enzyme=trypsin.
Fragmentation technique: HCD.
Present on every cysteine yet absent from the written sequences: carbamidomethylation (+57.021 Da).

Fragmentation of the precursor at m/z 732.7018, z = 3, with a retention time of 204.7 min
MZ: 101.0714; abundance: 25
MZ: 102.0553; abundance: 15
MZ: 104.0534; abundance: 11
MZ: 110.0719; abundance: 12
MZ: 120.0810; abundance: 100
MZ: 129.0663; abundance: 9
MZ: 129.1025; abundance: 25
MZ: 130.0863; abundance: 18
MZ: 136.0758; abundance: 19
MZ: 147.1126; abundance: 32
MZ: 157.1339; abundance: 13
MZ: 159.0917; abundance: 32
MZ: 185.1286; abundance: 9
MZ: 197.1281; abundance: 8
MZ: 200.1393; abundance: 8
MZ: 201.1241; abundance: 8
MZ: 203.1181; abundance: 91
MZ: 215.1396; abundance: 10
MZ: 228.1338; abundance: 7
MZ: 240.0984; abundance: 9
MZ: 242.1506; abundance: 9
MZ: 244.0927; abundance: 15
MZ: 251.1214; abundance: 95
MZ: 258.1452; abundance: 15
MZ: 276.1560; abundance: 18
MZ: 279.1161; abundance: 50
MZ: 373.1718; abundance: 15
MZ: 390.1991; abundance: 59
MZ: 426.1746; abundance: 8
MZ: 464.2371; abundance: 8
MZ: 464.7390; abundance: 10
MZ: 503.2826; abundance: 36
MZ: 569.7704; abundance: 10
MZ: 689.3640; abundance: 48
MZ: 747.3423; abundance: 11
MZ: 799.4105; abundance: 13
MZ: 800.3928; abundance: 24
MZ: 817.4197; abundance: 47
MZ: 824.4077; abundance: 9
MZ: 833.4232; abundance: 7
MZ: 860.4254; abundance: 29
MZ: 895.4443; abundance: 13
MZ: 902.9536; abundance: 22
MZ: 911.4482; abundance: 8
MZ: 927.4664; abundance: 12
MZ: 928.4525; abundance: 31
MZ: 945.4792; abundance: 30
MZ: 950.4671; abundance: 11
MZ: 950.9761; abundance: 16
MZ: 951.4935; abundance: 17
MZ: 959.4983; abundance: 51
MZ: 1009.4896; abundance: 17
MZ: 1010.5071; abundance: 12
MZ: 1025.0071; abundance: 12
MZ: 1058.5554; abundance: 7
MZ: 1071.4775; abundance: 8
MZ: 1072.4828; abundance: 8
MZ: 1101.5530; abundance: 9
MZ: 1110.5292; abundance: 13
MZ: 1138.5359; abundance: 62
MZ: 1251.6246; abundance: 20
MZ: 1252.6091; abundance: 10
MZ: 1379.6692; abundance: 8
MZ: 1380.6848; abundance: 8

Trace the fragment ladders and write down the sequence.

Given a precursor m/z of 732.7018 and a charge of 3+, the neutral mass equals 2195.084 Da.

y ladder, read from the C-terminal end, beginning with water plus a proton (19.018):
y1 147.1126: +128.0948 = K
y2 276.1560: +129.0434 = E
y3 390.1991: +114.0431 = N
y4 503.2826: +113.0835 = L/I
y5 689.3640: +186.0814 = W
y6 817.4197: +128.0557 = Q
y7 945.4792: +128.0595 = Q
y8 1058.5554: +113.0762 = L/I
Intact peptide (MH+) less the final y ion: 1137.54 = a stretch of undetermined residues

b fragments, read from the N-terminus, starting with one proton (1.007):
b2 279.1161: +278.1088 = a gap, perhaps D + Y, or F + M
b(n) 824.4077: +545.2916 = a stretch of undetermined residues
b(n) 895.4443: +71.0366 = A
b(n) 1009.4896: +114.0453 = N
b(n) 1138.5359: +129.0463 = E
b(n) 1251.6246: +113.0887 = L/I
b(n) 1379.6692: +128.0446 = Q

Sequence with mass gaps: <gap 278.1088><gap 545.2916>ANELQQWLNEK. L is written for L/I.

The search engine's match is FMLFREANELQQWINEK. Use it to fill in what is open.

FM weighs 278.109, for the gap of 278.1088.
LFRE weighs 545.296, for the gap of 545.2916.
The whole peptide comes to 2195.083 Da, against 2195.084 measured.

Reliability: 99%
Assigned peaks:
y1 +K: 147.11
y2 +E: 276.16
y3 +N: 390.20
y4 +I: 503.28
y5 +W: 689.36
y6 +Q: 817.42
y7 +Q: 945.48
y8 +L: 1058.56
y14++: 902.95
y15++ +L: 959.50
y16++ +M: 1025.01
b2 +FM: 279.12
b6: 824.41
b7 +A: 895.44
b8 +N: 1009.49
b9 +E: 1138.54
b9++: 569.77
b10 +L: 1251.62
b11 +Q: 1379.67
y1-H2O: 129.10
y1-NH3: 130.09
y2-H2O: 258.15
y3-NH3: 373.17
y6-H2O: 799.41
y6-NH3: 800.39
y7-H2O: 927.47
y7-NH3: 928.45
y7-H2O++: 464.24
y15-NH3++: 950.98
a2: 251.12
internal-IN-CO: 200.14
internal-IN: 228.13
internal-LQ: 242.15
internal-NE: 244.09
imm Q: 101.07
imm E: 102.06
imm M: 104.05
imm F: 120.08
imm W: 159.09